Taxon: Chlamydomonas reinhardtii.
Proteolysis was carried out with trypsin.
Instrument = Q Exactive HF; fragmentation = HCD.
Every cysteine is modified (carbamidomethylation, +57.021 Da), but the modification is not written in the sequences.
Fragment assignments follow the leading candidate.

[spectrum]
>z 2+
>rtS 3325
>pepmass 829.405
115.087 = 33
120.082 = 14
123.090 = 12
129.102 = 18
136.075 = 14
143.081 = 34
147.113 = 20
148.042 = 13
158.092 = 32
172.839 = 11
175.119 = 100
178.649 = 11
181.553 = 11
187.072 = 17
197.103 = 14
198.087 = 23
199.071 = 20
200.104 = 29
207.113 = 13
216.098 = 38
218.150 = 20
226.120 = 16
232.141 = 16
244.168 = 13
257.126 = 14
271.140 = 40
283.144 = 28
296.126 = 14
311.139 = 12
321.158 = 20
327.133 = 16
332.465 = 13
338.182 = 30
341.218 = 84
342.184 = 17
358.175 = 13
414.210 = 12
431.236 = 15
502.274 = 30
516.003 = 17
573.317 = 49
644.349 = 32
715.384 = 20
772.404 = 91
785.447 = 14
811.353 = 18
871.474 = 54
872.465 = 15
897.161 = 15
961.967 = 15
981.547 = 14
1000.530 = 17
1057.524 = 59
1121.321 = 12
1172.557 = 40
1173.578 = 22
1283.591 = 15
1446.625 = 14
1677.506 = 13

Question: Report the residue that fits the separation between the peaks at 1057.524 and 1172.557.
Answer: For a gap of 115.033, the match is aspartate (D), with residue mass 115.027.

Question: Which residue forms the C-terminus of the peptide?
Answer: The residue is arginine (R).

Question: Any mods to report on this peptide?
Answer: No reportable modification.

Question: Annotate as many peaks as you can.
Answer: 175.119 [y1 +R] | 232.141 [y2 +G] | 431.236 [y5 +GAA] | 502.274 [y6 +A] | 573.317 [y7 +A] | 644.349 [y8 +A] | 715.384 [y9 +A] | 772.404 [y10 +G] | 871.474 [y11 +V] | 1000.530 [y12 +E] | 1057.524 [y13 +G] | 1172.557 [y14 +D] | 143.081 [b2 +AA] | 271.140 [b3 +Q] | 358.175 [b4 +S] | 158.092 [y1-NH3] | 414.210 [y5-NH3] | 1283.591 [y15-NH3] | 115.087 [a2] | 187.072 [int(GE)] | 198.087 [int(QS-H2O)] | 200.104 [int(AQ)] | 216.098 [int(QS)] | 257.126 [int(GAAG)]

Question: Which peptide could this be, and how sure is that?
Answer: AAQSQDGEVGAAAAGAAGR [0.99]

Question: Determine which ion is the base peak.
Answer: m/z 175.119 is identified as y1, representing the last residue (R), charge 1+.

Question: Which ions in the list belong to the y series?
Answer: y1, y2, y5, y6, y7, y8, y9, y10, y11, y12, y13 and y14.